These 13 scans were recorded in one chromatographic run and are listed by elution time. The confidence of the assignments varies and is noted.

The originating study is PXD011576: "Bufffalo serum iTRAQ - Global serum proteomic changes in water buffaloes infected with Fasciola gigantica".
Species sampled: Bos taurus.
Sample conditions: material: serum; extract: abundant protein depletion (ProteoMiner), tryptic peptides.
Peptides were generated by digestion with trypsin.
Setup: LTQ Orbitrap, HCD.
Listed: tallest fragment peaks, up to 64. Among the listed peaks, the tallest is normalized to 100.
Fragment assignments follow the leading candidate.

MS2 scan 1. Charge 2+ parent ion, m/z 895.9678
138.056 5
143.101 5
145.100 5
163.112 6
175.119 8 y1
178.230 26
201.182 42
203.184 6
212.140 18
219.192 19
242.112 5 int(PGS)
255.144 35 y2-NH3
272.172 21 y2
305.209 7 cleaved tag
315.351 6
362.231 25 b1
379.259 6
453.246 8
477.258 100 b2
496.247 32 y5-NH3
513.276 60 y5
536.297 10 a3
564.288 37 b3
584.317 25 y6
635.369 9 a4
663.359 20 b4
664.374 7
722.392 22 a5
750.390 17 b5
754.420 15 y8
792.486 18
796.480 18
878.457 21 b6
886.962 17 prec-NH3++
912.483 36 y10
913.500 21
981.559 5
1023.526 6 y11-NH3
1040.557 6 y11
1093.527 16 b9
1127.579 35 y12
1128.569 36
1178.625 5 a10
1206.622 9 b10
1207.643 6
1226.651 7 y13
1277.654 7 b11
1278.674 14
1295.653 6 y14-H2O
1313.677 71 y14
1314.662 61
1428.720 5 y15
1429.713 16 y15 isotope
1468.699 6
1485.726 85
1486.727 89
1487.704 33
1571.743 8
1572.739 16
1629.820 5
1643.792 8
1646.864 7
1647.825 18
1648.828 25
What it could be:
- [+304.2054]-GDSVSQGTGLAPGSPR at M+1 0.99
PTMs: an iTRAQ 8-plex tag on the N-terminus; Chemical formula: C67[13C]7H124N23[15N]O27; Intensity explained: 53%; Cleavages seen: 12 of 15; Precursor neutral mass: 1789.921 Da (M+1 peak)

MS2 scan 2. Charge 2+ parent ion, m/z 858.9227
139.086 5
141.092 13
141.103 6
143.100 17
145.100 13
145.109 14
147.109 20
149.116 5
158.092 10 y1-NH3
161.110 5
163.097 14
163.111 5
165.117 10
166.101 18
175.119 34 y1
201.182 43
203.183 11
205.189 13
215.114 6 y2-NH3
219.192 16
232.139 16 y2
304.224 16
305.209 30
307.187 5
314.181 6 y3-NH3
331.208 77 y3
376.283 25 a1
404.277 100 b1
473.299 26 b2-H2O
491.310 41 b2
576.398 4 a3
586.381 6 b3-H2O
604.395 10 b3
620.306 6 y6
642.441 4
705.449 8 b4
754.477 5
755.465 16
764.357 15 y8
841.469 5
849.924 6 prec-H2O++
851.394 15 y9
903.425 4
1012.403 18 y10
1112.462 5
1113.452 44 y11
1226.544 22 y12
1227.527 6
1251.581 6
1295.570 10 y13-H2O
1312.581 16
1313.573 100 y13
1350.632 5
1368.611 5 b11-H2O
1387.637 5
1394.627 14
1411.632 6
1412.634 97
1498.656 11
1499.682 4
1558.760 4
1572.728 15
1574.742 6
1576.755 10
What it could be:
- [+304.2054]-VSITC[+58.0055]SGSSSN[+0.9840]VGR 0.90
Precursor neutral mass: 1715.831 Da

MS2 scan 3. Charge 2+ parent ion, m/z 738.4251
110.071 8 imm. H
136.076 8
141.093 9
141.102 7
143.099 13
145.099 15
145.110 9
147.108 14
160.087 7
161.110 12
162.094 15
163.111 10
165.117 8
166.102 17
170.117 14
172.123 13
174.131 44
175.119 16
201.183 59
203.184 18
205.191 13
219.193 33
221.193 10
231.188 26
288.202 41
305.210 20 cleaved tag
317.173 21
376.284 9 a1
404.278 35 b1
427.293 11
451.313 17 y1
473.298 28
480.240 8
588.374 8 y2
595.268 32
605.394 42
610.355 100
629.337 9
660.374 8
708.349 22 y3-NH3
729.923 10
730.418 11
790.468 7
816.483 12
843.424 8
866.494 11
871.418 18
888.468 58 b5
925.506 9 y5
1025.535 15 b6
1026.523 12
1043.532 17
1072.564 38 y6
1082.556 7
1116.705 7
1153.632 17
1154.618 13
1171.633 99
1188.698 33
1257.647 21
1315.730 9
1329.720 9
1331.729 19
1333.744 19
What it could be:
- [+304.2054]-VFTVDHK[+304.2054], carrying a sodium ion in place of a proton (+21.982 Da) at an undetermined site 0.90
Precursor neutral mass: 1474.836 Da

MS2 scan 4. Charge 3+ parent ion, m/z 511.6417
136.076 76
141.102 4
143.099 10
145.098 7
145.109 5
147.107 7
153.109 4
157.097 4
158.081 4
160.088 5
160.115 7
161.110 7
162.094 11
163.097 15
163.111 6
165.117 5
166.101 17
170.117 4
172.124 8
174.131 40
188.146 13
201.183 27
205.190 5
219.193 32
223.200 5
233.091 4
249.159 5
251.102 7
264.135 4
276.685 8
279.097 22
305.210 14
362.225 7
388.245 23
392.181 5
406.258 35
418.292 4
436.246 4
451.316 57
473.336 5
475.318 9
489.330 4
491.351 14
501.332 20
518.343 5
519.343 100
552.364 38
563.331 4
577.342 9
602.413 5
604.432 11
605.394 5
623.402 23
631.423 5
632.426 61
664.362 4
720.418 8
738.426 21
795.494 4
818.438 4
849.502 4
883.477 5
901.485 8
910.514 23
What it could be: no peptide assigned
Precursor neutral mass: 1531.903 Da

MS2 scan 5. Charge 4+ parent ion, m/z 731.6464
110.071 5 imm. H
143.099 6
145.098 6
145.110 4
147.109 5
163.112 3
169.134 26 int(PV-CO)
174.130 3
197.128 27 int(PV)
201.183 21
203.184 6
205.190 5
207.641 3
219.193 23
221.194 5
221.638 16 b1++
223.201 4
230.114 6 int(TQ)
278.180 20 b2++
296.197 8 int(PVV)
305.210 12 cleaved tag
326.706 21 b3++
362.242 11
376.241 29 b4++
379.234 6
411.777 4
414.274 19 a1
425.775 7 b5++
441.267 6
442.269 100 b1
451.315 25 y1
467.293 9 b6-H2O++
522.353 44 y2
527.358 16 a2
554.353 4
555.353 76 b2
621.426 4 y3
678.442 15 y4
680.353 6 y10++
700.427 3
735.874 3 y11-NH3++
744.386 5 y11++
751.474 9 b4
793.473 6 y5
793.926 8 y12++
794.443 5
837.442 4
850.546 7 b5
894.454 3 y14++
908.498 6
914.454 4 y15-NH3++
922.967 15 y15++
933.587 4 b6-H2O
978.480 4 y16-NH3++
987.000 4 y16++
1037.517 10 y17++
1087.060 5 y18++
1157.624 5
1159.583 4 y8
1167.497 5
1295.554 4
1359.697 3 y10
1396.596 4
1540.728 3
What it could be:
- [+304.2054]-HIPVVTQGSNVQSLTQDDGVAK[+304.2054] and a sodium ion in place of a proton (+21.982 Da), position not fixed by the fragments 0.90
Precursor neutral mass: 2922.556 Da

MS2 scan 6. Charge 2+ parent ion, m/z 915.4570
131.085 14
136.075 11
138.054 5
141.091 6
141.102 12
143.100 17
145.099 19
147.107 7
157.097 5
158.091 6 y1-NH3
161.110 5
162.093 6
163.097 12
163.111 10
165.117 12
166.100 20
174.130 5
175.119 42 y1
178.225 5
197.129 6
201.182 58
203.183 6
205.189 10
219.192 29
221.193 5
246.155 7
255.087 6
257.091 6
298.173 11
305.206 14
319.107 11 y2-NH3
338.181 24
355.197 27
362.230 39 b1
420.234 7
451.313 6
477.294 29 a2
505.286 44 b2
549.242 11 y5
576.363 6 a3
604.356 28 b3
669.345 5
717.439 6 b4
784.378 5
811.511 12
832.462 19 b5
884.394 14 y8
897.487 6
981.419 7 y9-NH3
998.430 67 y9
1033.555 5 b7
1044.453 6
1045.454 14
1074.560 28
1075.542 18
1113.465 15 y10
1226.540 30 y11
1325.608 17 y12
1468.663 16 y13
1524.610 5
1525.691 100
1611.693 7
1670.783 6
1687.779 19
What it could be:
- [+304.2054]-GE[+14.0157]VLDNSFTGGVC[+58.0055]R 0.40
- anything else 0.60
Precursor neutral mass: 1828.899 Da

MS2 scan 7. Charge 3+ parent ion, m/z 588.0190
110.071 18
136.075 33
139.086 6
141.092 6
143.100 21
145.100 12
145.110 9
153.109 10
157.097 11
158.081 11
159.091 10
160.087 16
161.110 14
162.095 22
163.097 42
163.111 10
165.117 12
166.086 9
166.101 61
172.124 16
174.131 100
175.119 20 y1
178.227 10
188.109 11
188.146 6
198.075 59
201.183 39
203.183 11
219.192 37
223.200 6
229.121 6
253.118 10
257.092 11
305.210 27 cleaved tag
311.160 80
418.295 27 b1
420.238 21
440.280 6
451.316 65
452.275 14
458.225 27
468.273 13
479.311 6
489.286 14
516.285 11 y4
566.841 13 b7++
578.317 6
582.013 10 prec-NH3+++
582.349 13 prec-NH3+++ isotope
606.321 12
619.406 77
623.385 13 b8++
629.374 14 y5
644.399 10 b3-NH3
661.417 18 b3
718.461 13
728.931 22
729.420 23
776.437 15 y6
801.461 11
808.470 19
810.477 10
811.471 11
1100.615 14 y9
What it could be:
- [+304.2054]-LSRPNIFILNNR at M+1 0.80
- anything else 0.20
Precursor neutral mass: 1761.035 Da (M+1 peak)

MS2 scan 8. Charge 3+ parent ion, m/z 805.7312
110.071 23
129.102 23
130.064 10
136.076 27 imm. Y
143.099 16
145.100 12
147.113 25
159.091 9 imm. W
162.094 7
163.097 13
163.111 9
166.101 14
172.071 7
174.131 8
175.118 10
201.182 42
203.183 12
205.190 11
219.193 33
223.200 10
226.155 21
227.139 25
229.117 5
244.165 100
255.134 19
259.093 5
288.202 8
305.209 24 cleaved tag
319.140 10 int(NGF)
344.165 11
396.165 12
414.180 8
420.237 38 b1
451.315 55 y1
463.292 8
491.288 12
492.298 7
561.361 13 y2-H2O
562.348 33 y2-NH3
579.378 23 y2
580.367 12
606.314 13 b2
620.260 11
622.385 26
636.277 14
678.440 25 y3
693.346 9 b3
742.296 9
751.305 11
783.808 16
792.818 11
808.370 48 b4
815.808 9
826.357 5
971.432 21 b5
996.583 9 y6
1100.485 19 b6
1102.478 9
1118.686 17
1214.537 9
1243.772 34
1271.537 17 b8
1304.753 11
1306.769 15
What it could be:
- [+304.2054]-DWSDYENGFGNFVQK[+304.2054] at M+1 0.98
PTMs: an iTRAQ 8-plex tag on the N-terminus and an iTRAQ 8-plex tag on K15; Chemical formula: C96[13C]14H156N26[15N]2O33; Intensity explained: 34%; Cleavages seen: 11 of 14; Precursor neutral mass: 2414.172 Da (M+1 peak)

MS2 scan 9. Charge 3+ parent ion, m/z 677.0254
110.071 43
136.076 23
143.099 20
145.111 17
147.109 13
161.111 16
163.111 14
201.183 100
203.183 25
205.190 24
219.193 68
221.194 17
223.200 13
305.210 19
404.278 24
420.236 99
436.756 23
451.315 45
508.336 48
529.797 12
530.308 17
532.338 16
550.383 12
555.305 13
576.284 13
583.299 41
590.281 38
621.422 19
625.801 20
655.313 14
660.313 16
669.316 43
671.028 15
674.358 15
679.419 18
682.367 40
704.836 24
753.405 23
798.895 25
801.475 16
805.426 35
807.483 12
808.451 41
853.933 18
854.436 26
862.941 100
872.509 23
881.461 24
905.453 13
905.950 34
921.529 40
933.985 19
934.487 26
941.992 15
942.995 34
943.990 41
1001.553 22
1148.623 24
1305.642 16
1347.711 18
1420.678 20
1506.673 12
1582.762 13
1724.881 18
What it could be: unknown
Precursor neutral mass: 2028.054 Da

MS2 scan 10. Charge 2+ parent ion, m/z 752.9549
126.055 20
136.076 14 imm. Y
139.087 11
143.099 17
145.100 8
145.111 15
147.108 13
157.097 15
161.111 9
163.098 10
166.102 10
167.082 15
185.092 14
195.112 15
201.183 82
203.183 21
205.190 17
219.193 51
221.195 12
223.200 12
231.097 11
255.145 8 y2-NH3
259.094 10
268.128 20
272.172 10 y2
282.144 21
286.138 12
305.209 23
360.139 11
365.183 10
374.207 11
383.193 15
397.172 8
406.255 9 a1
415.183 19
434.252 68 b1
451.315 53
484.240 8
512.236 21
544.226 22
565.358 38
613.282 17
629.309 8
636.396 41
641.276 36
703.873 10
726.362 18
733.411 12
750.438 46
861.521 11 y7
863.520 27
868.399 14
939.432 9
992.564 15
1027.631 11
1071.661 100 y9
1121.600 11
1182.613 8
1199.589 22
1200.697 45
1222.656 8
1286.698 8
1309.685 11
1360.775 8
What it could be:
- [+304.2054]-EPLYILVTPR 0.25
- anything else 0.75
Precursor neutral mass: 1503.895 Da

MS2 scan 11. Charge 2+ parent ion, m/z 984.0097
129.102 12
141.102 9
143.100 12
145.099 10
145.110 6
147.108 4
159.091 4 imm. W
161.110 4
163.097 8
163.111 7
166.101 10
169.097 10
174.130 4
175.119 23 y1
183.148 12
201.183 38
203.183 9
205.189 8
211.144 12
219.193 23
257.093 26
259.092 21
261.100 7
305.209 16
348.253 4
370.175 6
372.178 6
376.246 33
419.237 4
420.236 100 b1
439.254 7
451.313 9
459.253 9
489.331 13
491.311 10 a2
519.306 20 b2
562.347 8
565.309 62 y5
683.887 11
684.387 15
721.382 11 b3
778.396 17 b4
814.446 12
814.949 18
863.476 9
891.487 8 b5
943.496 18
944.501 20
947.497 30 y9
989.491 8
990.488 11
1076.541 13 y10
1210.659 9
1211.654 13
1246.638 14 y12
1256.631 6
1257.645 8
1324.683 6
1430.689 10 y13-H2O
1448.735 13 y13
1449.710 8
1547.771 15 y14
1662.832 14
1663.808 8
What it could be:
- [+304.2054]-DVW[+15.9949]GIEGPIDAAFTR 0.90
PTMs: an iTRAQ 8-plex tag on the N-terminus and oxidation on W3; Chemical formula: C82[13C]7H135N22[15N]O27; Intensity explained: 38%; Cleavages seen: 8 of 14; Precursor neutral mass: 1966.005 Da

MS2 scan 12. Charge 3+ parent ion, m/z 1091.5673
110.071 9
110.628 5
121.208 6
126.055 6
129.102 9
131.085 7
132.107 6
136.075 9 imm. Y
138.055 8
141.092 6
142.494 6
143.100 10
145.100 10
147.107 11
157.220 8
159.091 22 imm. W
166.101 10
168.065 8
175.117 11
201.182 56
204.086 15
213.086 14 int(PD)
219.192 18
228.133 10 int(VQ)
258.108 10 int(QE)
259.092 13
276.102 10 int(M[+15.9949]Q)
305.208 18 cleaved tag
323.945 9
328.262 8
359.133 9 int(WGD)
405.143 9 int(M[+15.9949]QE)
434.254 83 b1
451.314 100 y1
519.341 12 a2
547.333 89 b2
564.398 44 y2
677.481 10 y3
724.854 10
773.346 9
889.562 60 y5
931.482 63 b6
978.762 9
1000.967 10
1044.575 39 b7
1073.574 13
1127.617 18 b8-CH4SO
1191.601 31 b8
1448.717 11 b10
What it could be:
- [+304.2054]-ELPTADLM[+15.9949]QEWGDAVQYNPDIIK[+304.2054] at M+2 0.85
- anything else 0.15
PTMs: an iTRAQ 8-plex tag on the N-terminus, oxidation on M8 and an iTRAQ 8-plex tag on K23; Chemical formula: C132[13C]14H228N34[15N]2O46S; Intensity explained: 69%; Cleavages seen: 10 of 22; Precursor neutral mass: 3271.680 Da (M+2 peak)

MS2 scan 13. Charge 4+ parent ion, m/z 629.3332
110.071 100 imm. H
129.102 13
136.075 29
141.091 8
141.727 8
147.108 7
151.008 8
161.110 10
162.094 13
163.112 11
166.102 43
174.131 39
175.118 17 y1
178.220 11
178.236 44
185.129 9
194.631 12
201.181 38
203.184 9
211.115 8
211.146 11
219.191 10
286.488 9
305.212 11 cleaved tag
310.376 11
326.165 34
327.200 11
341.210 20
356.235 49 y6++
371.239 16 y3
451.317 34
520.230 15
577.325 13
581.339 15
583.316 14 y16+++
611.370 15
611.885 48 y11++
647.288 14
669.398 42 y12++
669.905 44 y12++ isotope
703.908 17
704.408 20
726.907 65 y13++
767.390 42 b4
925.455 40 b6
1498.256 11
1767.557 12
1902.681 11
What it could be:
- [+304.2054]-FEADTGHN[+0.9840]DVALLDLARPVR 0.90
PTMs: an iTRAQ 8-plex tag on the N-terminus and deamidation on N8; Chemical formula: C103[13C]7H176N31[15N]O35; Intensity explained: 45%; Cleavages seen: 8 of 19; Precursor neutral mass: 2513.304 Da